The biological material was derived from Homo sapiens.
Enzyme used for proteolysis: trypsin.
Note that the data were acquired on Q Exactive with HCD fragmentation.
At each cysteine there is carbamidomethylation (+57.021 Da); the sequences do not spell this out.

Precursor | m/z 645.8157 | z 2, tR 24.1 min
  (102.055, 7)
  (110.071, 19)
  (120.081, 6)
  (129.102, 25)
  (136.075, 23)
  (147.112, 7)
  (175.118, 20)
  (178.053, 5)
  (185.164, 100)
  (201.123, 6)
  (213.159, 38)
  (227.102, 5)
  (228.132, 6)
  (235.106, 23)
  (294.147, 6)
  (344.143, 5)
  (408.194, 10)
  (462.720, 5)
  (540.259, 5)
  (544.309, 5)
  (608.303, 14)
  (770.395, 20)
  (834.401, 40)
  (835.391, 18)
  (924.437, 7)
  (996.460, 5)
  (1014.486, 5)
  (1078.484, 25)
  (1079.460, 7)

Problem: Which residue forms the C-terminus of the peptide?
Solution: Lysine, K.

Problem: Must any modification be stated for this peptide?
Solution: Yes. Modification list: oxidation on M10.

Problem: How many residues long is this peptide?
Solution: Length: 11 residues.

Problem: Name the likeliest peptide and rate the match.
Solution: IVEDPESLNM[+15.9949]K
Est. probability: 99%

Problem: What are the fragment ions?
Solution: 102.055 imm(E) | 129.102 y1-H2O | 147.112 y1 | 185.164 a2 | 201.123 int SL | 213.159 b2 | 227.102 int PE | 228.132 int LN | 294.147 y2 | 344.143 int VED | 408.194 y3 | 544.309 y5-CH4SO | 608.303 y5 | 834.401 y7 | 1078.484 y9

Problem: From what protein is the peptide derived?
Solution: FAST kinase domain-containing protein 2, mitochondrial (FASTKD2, Q9NYY8), residues 444 to 454.

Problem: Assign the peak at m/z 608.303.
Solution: The identity of the m/z 608.303 peak is y5: the last 5 residues (SLNMK), charge 1+.